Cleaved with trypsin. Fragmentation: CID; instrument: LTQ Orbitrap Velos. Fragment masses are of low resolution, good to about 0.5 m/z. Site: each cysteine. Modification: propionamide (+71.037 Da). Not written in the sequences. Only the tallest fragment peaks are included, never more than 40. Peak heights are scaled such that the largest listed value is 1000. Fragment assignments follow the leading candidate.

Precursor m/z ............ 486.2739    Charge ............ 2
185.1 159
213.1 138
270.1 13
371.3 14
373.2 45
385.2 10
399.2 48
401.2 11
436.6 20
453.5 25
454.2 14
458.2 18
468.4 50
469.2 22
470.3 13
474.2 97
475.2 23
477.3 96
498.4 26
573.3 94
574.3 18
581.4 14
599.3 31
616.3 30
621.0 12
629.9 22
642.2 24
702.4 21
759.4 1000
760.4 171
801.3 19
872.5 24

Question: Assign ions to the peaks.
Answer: 373.2 -> y3 +PEK, 474.2 -> y4 +T, 573.3 -> y5 +V, 702.4 -> y6 +E, 759.4 -> y7 +G, 872.5 -> y8 +I, 436.6 -> y8++, 213.1 -> b2 +VI, 399.2 -> b4 +GE, 498.4 -> b5 +V, 599.3 -> b6 +T, 185.1 -> a2, 477.3 -> parent-H2O++, 475.2 -> y4 M+1, 574.3 -> y5 M+1, 760.4 -> y7 M+1

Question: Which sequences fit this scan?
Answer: VIGEVTPEK
Confidence: 99%

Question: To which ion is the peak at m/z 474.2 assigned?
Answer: At m/z 474.2: y4, corresponding to the last 4 residues (TPEK), charge 1+.

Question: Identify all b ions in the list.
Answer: b2, b4, b5 and b6.